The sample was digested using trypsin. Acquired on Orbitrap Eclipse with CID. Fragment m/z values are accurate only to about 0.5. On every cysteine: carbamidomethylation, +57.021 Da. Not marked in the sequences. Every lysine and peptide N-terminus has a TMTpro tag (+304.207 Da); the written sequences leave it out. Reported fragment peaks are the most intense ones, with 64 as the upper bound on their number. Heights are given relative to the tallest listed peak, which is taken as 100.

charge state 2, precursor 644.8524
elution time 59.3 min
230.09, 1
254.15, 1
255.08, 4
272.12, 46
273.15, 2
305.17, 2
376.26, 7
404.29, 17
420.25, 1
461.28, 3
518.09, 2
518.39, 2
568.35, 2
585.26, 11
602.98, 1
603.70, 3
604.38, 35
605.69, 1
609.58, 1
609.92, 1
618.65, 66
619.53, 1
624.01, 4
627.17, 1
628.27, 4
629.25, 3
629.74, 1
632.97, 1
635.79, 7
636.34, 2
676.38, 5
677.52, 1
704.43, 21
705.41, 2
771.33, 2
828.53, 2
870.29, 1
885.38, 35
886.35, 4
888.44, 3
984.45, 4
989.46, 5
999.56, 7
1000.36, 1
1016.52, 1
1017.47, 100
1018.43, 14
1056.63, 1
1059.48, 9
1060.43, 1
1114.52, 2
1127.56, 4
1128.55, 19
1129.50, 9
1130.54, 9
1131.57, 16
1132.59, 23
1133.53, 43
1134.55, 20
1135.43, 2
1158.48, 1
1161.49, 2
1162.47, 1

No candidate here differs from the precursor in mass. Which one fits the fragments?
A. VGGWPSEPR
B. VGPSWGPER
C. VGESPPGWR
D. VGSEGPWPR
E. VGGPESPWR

Option A. The matched b and y ions number 12 for A, 7 for B, 6 for C, 8 for D and 8 for E.

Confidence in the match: 99%
Peak annotations: b7 = 1017.47 | y2 = 272.12 | y8 = 885.38 | b4 = 704.43 | b1 = 404.29 | b7 13C = 1018.43 | y5 = 585.26 | a1 = 376.26 | b7-H2O = 999.56 | prec-H2O^2+ = 635.79 | a4 = 676.38 | a7 = 989.46 | y2-NH3 = 255.08 | y8 13C = 886.35 | b6 = 888.44 | b2 = 461.28 | b3 = 518.39 | b8 = 1114.52 | b4 13C = 705.41 | b7-H2O 13C = 1000.36